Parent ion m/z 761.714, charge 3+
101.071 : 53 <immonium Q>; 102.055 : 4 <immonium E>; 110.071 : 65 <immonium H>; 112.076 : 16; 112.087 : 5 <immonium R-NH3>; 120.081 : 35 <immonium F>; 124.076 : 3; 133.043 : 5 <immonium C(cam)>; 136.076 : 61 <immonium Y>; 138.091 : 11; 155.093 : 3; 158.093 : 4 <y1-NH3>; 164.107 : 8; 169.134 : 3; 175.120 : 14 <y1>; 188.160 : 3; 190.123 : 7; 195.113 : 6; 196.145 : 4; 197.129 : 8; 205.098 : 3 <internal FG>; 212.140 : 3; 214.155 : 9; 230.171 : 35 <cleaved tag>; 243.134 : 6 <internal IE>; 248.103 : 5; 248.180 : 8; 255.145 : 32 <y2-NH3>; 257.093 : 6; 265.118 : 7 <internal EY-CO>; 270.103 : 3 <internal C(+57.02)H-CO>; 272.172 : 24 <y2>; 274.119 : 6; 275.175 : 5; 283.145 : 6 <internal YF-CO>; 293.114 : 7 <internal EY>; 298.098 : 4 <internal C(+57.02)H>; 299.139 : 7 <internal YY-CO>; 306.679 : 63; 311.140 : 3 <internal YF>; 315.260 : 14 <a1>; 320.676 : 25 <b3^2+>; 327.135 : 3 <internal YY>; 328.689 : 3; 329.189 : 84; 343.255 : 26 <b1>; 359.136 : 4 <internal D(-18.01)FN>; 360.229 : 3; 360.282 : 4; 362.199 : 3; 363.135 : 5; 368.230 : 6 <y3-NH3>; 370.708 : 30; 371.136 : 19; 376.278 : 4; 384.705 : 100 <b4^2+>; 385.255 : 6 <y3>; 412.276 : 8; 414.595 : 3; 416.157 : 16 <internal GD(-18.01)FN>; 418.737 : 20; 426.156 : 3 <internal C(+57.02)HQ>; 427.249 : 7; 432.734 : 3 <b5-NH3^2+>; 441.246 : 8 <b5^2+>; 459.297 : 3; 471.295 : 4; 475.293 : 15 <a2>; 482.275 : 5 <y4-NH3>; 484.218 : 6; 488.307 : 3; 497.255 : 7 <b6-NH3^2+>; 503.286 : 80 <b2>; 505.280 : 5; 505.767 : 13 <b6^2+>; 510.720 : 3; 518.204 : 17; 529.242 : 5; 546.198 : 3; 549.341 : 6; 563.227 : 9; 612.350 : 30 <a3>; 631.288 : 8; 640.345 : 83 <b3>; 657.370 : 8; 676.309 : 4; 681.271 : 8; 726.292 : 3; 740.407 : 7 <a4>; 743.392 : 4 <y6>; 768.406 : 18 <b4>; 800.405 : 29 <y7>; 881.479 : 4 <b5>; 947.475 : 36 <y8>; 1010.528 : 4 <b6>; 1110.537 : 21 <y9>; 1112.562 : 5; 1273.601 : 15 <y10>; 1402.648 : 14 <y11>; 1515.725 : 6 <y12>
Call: (+229.16)-IC(+57.02)HQIEYYFGD(-18.01)FNLPR
Reliability: high
Other contenders: nothing close
Chemical formula: C104[13C]4H152N25[15N]O27S | Theoretical neutral mass: 2282.1145 Da | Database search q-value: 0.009 | From protein: Lupus La protein homolog (Ssb, P32067) | Location: 17-32 | Organism: Mus musculus | Observed mass: 2282.120 Da | Residues the ladder does not order: D11-N13

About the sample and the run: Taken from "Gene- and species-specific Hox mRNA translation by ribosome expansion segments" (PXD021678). Taxon: Mus musculus. Sample details: strain: C3H/10T1/2; material: cell lysate; extract: 4xS1m aptamer RNA pulldown, RNase A eluate. The sample was digested using trypsin. Acquisition: HCD on LTQ Orbitrap Elite.